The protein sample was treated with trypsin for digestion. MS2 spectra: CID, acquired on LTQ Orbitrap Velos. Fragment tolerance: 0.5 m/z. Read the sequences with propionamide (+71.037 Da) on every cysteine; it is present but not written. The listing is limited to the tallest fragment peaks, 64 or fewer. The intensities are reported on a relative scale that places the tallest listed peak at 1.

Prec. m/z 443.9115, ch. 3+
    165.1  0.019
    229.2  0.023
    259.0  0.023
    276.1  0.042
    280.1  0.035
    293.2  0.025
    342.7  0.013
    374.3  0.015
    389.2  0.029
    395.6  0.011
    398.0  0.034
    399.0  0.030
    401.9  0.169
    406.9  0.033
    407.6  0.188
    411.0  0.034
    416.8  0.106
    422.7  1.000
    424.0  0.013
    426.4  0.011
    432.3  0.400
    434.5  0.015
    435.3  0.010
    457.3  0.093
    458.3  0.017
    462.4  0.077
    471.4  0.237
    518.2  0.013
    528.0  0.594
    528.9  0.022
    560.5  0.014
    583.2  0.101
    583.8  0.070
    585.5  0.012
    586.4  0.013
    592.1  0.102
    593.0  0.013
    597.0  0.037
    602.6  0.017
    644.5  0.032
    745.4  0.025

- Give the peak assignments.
  457.3 y(5) | 293.2 y(6)(2+) +K | 406.9 y(8)(2+) +QV | 471.4 y(9)(2+) +E | 528.0 y(10)(2+) +L | 592.1 y(11)(2+) +Q | 276.1 b(2) +M(ox)Q | 389.2 b(3) +L | 745.4 b(6) +EQV | 462.4 y(9)-H2O(2+) | 259.0 b(2)-NH3 | 458.3 y(5) 13C

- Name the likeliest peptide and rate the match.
  1) M(ox)QLEQVKPAAAK (very high, 99%)

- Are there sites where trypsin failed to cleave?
  None present.

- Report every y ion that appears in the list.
  y5, y6, y8, y9, y10 and y11.

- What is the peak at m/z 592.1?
  m/z: 592.1 | Ion: y(11)(2+) | Description: the last 11 residues (QLEQVKPAAAK), charge 2+